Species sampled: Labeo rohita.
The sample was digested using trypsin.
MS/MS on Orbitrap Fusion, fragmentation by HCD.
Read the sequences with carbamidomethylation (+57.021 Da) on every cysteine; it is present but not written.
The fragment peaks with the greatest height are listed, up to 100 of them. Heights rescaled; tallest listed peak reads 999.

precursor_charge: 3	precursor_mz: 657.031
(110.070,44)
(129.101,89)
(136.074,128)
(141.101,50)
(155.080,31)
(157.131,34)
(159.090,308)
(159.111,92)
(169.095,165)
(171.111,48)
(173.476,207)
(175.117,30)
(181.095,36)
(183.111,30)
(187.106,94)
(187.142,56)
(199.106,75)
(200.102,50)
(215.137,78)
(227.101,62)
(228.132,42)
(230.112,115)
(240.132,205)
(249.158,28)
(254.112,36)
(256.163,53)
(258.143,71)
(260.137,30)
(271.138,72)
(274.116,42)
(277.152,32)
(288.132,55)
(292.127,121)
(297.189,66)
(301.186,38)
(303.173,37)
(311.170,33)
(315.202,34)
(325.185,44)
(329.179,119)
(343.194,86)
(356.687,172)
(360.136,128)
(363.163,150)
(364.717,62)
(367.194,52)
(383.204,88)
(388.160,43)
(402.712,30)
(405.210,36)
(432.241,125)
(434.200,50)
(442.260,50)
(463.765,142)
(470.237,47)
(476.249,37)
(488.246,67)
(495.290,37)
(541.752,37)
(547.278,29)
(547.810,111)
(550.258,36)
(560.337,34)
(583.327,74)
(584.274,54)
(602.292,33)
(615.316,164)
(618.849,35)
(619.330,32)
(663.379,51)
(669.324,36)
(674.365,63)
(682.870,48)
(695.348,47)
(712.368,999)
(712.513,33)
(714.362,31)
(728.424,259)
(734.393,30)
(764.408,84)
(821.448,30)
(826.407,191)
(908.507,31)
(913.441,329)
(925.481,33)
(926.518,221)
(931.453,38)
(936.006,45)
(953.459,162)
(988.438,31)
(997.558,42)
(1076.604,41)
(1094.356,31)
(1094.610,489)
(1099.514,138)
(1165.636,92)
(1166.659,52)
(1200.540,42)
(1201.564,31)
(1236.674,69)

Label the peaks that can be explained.
432.241 y(4), 560.337 y(5) +K, 728.424 y(7) +PA, 364.717 y(7)++, 926.518 y(9) +PT, 463.765 y(9)++, 997.558 y(10) +A, 1094.610 y(11) +P, 547.810 y(11)++, 1165.636 y(12) +A, 583.327 y(12)++, 1236.674 y(13) +A, 618.849 y(13)++, 682.870 y(14)++ +Q, 764.408 y(15)++ +Y, 187.106 b(2) +VS, 258.143 b(3) +A, 329.179 b(4) +A, 442.260 b(5) +L, 129.101 y(1)-H2O, 908.507 y(9)-H2O, 1076.604 y(11)-H2O, 674.365 y(14)-NH3++, 169.095 b(2)-H2O, 240.132 b(3)-H2O, 311.170 b(4)-H2O, 159.111 a(2), 301.186 a(4), 230.112 internal-SAA, 256.163 internal-AAL, 271.138 internal-QAA, 297.189 internal-PAK, 343.194 internal-SAAL, 363.163 internal-YQA, 367.194 internal-PAPT, 405.210 internal-LYQ, 434.200 internal-YQAA, 476.249 internal-ALYQ, 495.290 internal-PTPAK, 136.074 imm Y

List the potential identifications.
- VSAALYQAAPAPTPAKPTSK: 0.99
Further peaks fit a co-eluting peptide: ITWSNPPSQGAR [z=2] - 175.117 y(1), 215.137 b(2), 303.173 y(3), 488.246 b(4), 602.292 b(5), 615.316 y(6), 712.368 y(7), 826.407 y(8), 913.441 y(9), 1099.514 y(10)